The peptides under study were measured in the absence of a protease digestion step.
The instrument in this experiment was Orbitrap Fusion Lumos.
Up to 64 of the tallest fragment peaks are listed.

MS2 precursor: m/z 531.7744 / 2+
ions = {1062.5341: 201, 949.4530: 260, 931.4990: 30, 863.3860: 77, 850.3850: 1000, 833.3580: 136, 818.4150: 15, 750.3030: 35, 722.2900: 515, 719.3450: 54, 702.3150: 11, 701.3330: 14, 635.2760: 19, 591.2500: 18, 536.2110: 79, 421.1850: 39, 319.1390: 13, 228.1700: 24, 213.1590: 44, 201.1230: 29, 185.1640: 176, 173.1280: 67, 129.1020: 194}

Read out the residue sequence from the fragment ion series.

The precursor ion at m/z 531.7744 carries charge 2+, so its neutral mass is 1061.534 Da.

Beginning at water plus a proton (19.018), read the y ions from the C-terminus:
y(n) 421.1850: +402.1672 = a stretch of undetermined residues
y(n) 536.2110: +115.0260 = D
y(n) 722.2900: +186.0790 = W
y(n) 850.3850: +128.0950 = K
y(n) 949.4530: +99.0680 = V
From the last y ion to the whole peptide (MH+): 113.09 = L/I

From these steps alone: LVKWD{402.1672}. I and L are not distinguished.

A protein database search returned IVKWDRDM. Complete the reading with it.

Gap 402.1672 -> RDM (402.169)
Peptide mass: 1061.533 Da (calculated).

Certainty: 99%
Assigned peaks: a2 = 185.1640; b2 = 213.1590; int VK = 228.1700; y3 = 421.1850; y4 = 536.2110; y5 = 722.2900; y6-17 = 833.3580; y6 = 850.3850; y7 = 949.4530; precursor = 1062.5341